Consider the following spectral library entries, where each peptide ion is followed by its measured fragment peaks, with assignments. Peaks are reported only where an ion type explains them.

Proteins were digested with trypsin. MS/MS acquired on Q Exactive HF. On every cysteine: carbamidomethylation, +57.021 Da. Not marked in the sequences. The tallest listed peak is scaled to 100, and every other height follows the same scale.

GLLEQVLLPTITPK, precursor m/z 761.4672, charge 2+
(129.10, 63) y1-H2O|(143.12, 45) a2|(147.11, 44) y1|
(171.11, 46) b2|(244.16, 70) y2|(284.20, 48) b3|
(345.21, 16) y3|(371.19, 13) internal-LEQ|(413.24, 50) b4|
(656.40, 100) y6|(769.48, 65) y7|(882.56, 72) y8|
(981.63, 24) y9
P(correct): 0.99

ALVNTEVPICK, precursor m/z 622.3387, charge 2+
(86.10, 100) Imm-L/I|(87.06, 6) Imm-N|(129.10, 34) y1-H2O|
(130.09, 14) y1-NH3|(147.11, 27) y1|(157.13, 35) a2|
(185.13, 40) b2|(185.16, 5) internal-LV-CO|(213.16, 5) internal-LV|
(214.12, 9) internal-VN|(216.10, 9) internal-NT|(284.19, 4) b3|
(307.14, 18) y2|(517.28, 45) y4|(846.43, 9) y7|
(960.47, 10) y8
P(correct): 0.99